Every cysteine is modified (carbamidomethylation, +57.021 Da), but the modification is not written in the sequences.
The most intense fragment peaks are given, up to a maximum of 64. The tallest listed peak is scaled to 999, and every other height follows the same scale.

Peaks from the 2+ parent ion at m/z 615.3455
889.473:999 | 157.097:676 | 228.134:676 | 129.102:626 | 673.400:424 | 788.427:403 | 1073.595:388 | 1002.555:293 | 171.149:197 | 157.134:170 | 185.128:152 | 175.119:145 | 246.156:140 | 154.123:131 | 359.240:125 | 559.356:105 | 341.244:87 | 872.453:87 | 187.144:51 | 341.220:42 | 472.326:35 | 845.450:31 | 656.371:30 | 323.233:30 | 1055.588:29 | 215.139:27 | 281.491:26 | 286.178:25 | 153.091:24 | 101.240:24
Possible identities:
1. (+43.01)-IALTDNSLIAR [0.85]
PTMs: carbamylation on the N-terminus; Theoretical neutral mass: 1228.6776 Da; Bonds covered: 10 of 10; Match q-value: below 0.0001; Order not shown by the fragments: none
Fragment ions:
129.102 → a1
157.097 → b1
157.134 → int. AL-CO
175.119 → y1
185.128 → int. AL
187.144 → int. LT-CO
215.139 → int. LT
228.134 → b2
246.156 → y2
286.178 → int. ALT
341.220 → b3
359.240 → y3
472.326 → y4
559.356 → y5
656.371 → y6-NH3
673.400 → y6
788.427 → y7
872.453 → y8-NH3
889.473 → y8
1002.555 → y9
1073.595 → y10

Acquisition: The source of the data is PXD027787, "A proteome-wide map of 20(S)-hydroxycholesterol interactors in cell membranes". Species sampled: Mus musculus. Recorded for this sample: strain: NIH3T3; material: cell lysate; extract: biotinylated 20(S)-hydroxycholesterol probe pulldown. The digest was prepared with trypsin. The experiment used HCD for fragmentation.